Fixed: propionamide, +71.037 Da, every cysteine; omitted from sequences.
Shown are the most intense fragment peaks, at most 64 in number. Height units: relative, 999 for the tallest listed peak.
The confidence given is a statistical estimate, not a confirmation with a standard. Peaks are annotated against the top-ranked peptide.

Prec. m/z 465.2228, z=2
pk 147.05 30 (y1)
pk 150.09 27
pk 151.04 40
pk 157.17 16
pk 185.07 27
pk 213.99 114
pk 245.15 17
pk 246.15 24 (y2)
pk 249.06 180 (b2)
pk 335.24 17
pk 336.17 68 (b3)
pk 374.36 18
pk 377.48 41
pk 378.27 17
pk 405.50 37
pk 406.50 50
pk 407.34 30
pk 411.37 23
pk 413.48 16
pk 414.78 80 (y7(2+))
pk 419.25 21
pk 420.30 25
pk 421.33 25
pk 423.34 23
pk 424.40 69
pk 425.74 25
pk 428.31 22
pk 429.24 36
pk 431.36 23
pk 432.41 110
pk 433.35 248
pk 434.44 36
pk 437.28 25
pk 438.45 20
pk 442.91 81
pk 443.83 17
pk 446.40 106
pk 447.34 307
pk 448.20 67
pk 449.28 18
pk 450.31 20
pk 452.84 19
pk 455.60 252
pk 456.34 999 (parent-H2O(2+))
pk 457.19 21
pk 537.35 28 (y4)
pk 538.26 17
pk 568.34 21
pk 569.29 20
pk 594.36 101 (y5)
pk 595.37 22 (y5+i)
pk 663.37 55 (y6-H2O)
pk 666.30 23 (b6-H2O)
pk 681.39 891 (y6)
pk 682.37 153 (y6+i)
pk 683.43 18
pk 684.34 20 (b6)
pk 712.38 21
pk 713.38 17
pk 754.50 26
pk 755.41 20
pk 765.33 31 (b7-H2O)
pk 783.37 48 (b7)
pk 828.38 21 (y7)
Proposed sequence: TM[Oxidation]SGYQVK (prob. 99%)
PTMs: oxidation on M2
Elemental formula: C39H64N10O14S
Share of listed intensity explained: 55%
Bond coverage: 6 of 7
Taxon: Clostridioides difficile
Neutral mass: 928.431 Da
Stretches of unproven order: Y5-Q6

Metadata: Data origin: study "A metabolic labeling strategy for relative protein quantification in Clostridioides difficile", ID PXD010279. The sample analysed here came from Clostridioides difficile 630. Sample conditions: strain: 630Δerm; material: cells; extract: cytosolic protein fraction; medium: brain heart infusion (BHI) complex medium; time: late exponential phase; internal standard: 15N-labelled cells grown on 15N-CDCM. enzyme=trypsin. Recorded with CID fragmentation (instrument: LTQ Orbitrap Velos). Fragment m/z values are accurate only to about 0.5.